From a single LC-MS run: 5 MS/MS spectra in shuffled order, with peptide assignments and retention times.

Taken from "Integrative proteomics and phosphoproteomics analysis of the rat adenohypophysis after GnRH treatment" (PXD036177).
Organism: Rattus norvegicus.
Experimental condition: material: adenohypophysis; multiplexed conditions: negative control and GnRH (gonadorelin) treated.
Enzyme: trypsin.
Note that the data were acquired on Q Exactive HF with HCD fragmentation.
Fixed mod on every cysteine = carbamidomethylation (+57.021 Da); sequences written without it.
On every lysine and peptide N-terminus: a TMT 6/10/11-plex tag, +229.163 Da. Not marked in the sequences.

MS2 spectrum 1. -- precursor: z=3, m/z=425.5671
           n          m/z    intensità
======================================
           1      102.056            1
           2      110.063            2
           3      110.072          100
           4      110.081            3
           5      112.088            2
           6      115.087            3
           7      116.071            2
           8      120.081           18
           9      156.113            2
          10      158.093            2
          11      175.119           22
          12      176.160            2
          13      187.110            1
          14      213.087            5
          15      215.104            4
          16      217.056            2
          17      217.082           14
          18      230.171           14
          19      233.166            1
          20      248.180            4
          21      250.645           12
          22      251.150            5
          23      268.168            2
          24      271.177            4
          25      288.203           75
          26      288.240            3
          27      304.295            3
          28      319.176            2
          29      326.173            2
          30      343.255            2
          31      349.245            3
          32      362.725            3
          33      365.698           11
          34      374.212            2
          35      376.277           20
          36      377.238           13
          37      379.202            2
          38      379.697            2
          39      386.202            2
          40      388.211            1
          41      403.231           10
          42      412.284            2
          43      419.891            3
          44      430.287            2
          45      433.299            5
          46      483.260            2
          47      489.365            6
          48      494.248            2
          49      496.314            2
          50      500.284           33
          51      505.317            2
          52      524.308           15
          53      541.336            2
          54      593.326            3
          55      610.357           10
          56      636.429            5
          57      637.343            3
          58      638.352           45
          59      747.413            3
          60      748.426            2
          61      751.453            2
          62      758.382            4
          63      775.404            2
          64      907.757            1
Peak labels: y1 +R 175.12, y2 +L 288.20, y3 +D 403.23, y4 +P 500.28, y4^2 250.65, y5 +H 637.34, y5^2 319.18, b1 +F 377.24, b2 +F 524.31, b3 +N 638.35, b4 +H 775.40, b4^2 388.21, b6^2 +PD 494.25, y1-NH3 158.09, y2-NH3 271.18, y3-NH3 386.20, y4-NH3 483.26, b4-NH3 758.38, b4-H2O^2 379.20, b4-NH3^2 379.70, a1 349.25, a2 496.31, a3 610.36, a4 747.41, precursor-NH3^3 419.89, int. PD 213.09, int. PDL 326.17, imm. H 110.07, imm. R-NH3 112.09, imm. F 120.08, whole tag 230.17
Possible peptides: {"FFNHPDLR": "99%"}
Retention time: 32.0 min

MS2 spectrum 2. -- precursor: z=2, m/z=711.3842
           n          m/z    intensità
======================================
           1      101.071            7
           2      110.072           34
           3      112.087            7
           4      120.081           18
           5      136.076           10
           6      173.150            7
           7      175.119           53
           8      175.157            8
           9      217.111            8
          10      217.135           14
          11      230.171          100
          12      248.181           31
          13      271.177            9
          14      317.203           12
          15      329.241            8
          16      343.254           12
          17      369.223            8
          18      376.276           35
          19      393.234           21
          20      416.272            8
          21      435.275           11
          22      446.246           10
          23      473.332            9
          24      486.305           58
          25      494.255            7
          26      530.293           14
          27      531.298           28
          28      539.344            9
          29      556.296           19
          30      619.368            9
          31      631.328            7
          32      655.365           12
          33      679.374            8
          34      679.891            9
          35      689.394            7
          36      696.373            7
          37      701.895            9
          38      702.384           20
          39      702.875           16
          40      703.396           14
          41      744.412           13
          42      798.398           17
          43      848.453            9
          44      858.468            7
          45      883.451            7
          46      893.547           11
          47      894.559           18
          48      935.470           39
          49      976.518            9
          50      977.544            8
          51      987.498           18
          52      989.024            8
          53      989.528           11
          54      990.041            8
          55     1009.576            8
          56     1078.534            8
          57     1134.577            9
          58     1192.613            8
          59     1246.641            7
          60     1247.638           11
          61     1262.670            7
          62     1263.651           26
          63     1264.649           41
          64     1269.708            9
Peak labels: y1 +R 175.12, y3 +FL 435.28, y7 848.45, y8 +Q 976.52, b1 +S 317.20, b2 +E 446.25, b4 +QG 631.33, b5 +I 744.41, b6 +N 858.47, b7 +E 987.50, b8 +F 1134.58, b9 +L 1247.64, y2-NH3 271.18, b3-H2O 556.30, precursor-H2O^2 702.38, precursor-NH3^2 702.88, imm. Q 101.07, imm. R-NH3 112.09, imm. F 120.08, whole tag 230.17
Possible peptides: {"SEQGINEFLR": "99%"}
Retention time: 37.9 min

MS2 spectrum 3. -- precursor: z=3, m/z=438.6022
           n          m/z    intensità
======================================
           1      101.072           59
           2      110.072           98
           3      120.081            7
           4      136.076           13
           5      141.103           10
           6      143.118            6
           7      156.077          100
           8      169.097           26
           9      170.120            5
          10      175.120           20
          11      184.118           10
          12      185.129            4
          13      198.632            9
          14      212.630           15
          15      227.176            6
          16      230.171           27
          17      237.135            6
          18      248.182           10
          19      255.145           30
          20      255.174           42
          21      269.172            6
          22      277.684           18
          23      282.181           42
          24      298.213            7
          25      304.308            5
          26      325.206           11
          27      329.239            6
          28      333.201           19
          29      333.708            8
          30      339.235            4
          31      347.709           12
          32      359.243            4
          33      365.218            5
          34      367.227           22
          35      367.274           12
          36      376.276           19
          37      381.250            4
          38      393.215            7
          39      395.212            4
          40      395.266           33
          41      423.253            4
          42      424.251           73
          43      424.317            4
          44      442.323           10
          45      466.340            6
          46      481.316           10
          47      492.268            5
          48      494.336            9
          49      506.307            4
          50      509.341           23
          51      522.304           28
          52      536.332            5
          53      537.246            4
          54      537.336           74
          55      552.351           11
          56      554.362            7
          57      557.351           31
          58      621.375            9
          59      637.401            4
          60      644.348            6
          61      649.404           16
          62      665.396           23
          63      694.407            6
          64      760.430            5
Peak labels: y1 +H 156.08, y2 +V 255.15, y4 +LL 481.32, y5 +A 552.35, y6 +P 649.40, y6^2 325.21, b1 +H 367.23, b1^2 184.12, b2 +G 424.25, b2^2 212.63, b3 +L 537.34, b3^2 269.17, b4 +Q 665.40, b4^2 333.20, y2-H2O 237.14, y7-NH3 760.43, a1 339.24, a3 509.34, a4 637.40, int. PA-CO 141.10, int. PA 169.10, int. AL 185.13, int. LL 227.18, int. PAL 282.18, int. ALL 298.21, int. PALL 395.27, int. PALLV 494.34, imm. Q 101.07, imm. H 110.07, whole tag 230.17
Possible peptides: {"HGLQPALLVH": "99%"}
Retention time: 32.2 min

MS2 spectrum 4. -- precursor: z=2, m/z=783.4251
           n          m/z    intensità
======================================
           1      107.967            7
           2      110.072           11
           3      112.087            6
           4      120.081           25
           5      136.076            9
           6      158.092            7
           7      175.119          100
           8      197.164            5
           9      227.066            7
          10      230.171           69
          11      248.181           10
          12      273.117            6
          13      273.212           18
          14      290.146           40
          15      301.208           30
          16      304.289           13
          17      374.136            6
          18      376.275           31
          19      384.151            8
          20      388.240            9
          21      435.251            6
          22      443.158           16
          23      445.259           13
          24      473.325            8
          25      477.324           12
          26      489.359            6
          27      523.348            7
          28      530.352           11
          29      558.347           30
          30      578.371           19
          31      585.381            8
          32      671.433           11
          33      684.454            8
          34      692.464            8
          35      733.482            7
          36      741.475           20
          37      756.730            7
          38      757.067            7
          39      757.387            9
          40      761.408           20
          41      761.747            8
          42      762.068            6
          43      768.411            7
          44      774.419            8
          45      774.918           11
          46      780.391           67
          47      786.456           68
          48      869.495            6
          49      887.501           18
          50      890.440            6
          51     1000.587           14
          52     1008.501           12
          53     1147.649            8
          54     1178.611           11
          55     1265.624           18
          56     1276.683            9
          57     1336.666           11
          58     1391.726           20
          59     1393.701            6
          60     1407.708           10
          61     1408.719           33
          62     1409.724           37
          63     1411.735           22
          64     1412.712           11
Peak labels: y1 +R 175.12, y2 +D 290.15, y6 780.39, y8 +ID 1008.50, y10 +GI 1178.61, y11 +S 1265.62, b1 +A 301.21, b2 +S 388.24, b3 +G 445.26, b4 +I 558.35, b5 +I 671.43, b6 +D 786.46, b7 +T 887.50, b8 +L 1000.59, b9 +F 1147.65, b10 +Q(deam) 1276.68, b11 +D 1391.73, y1-NH3 158.09, y2-NH3 273.12, b7-H2O 869.50, a1 273.21, a4 530.35, precursor-H2O^2 774.42, precursor-NH3^2 774.92, imm. R-NH3 112.09, imm. F 120.08, whole tag 230.17
Possible peptides: {"ASGIIDTLFQ(deam)DR": "99%"}
Retention time: 49.5 min

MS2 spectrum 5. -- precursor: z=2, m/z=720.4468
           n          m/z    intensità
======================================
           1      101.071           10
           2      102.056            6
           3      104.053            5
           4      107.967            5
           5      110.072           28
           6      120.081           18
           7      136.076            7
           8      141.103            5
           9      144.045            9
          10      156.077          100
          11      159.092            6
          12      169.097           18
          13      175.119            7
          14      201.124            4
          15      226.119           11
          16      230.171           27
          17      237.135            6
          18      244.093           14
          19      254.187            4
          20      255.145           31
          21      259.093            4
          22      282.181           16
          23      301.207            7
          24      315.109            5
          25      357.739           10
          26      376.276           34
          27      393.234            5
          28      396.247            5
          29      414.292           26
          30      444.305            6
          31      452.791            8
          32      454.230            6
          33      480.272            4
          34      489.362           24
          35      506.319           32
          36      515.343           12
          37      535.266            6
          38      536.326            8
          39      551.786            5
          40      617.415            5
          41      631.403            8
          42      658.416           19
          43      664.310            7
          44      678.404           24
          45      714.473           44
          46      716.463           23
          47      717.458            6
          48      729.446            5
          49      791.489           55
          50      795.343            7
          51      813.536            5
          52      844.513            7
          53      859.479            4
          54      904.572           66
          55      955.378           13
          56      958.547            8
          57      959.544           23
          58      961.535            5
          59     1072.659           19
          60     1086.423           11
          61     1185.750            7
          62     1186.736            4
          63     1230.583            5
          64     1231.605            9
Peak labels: y1 +H 156.08, y2 +V 255.15, y5 +PAI 536.33, b2 +TL 444.31, b3 +A 515.34, b4 +Y 678.40, b5 +L 791.49, b6 +L 904.57, b8 +PA 1072.66, b9 +I 1185.75, y2-H2O 237.14, int. LPA 282.18, imm. H 110.07, imm. Y 136.08, whole tag 230.17
Possible peptides: {"TLAYLLPAIVH": "99%"}
Retention time: 53.2 min